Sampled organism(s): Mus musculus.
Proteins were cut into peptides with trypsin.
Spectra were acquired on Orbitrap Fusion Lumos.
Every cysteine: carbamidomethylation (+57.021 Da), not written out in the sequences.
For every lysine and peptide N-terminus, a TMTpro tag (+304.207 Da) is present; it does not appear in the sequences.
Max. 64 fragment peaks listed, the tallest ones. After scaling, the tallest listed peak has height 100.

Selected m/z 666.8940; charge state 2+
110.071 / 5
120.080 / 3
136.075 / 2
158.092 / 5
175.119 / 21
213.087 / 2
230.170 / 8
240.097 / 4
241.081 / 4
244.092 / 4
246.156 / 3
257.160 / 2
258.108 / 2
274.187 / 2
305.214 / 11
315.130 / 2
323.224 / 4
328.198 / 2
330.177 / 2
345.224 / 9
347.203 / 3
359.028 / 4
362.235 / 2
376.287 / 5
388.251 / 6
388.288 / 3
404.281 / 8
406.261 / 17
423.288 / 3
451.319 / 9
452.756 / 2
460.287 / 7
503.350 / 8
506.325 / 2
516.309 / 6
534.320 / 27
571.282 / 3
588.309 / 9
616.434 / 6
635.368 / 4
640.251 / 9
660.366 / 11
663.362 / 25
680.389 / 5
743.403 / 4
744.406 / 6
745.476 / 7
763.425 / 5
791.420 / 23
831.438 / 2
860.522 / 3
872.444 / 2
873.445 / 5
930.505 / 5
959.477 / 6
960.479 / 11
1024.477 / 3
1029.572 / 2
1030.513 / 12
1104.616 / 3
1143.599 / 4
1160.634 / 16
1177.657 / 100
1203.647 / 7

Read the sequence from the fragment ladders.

For the precursor at m/z 666.8940 in charge state 2+, the neutral mass is 1331.773 Da.

y ladder, read from the C-terminal end, beginning with water plus a proton (19.018):
y1 175.119: +156.101 = R
y2 274.187: +99.068 = V
y3 345.224: +71.037 = A
y5 588.309: +243.085 = perhaps D + Q, or E + N, or G + W (order unknown)
Difference between MH+ and the last y ion: 744.47 = a gap, left open

Reading the b ions from the N-terminus, with a proton (1.007) as the start:
b1 404.281: +403.274 = V with the terminal +304.21
b2 503.350: +99.069 = V
b3 616.434: +113.084 = L/I
b4 745.476: +129.042 = E

Putting the steps together: VVLE(243.085 Da)AVR. This is not a full sequence. Any L could be I.

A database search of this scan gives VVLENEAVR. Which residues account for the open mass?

243.085: NE, 243.086 by calculation
Total: 1331.773 Da calculated, 1331.773 Da from the precursor.

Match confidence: 99%
Fragment annotation: y1-NH3 = 158.092; y1 = 175.119; y2-NH3 = 257.160; y2 = 274.187; whole tag = 305.214; y3-NH3 = 328.198; y3 = 345.224; a1 = 376.287; b1 = 404.281; b2 = 503.350; y5-NH3 = 571.282; y5 = 588.309; b3 = 616.434; b4 = 745.476
Looks chimeric with: TQEQLASEM[Oxidation]AELTAR [z=3] - y2 = 246.156; y3 = 347.203; y4 = 460.287; b2 = 534.320; y6 = 660.366; b3 = 663.362; b4 = 791.420